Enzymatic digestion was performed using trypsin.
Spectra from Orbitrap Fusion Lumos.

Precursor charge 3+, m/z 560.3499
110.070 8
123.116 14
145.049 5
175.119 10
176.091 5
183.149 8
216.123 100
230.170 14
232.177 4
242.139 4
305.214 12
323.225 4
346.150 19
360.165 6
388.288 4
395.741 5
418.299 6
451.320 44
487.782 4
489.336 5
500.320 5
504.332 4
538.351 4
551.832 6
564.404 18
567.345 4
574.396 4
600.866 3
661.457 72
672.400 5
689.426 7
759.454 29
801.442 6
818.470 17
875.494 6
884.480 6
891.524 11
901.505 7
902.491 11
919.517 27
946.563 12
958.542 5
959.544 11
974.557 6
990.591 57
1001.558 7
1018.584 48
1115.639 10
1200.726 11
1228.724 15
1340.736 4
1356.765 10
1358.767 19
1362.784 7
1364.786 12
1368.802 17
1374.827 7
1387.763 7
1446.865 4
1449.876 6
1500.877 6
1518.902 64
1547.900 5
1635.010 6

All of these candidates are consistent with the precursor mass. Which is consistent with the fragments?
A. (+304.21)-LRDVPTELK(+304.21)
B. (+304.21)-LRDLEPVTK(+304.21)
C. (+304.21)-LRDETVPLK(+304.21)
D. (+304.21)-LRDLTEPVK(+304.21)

C.

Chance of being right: 0.99
Peak labels:
- y1, 451.320
- y2, 564.404
- y3, 661.457
- b1, 418.299
- b2, 574.396
- b3, 689.426
- b4, 818.470
- b5, 919.517
- b6, 1018.584
- b7, 1115.639
- b8, 1228.724
- b3-NH3, 672.400
- b4-NH3, 801.442
- b5-H2O, 901.505
- b5-NH3, 902.491
- b6-NH3, 1001.558
- a5, 891.524
- a6, 990.591
- a8, 1200.726
- tag ion, 305.214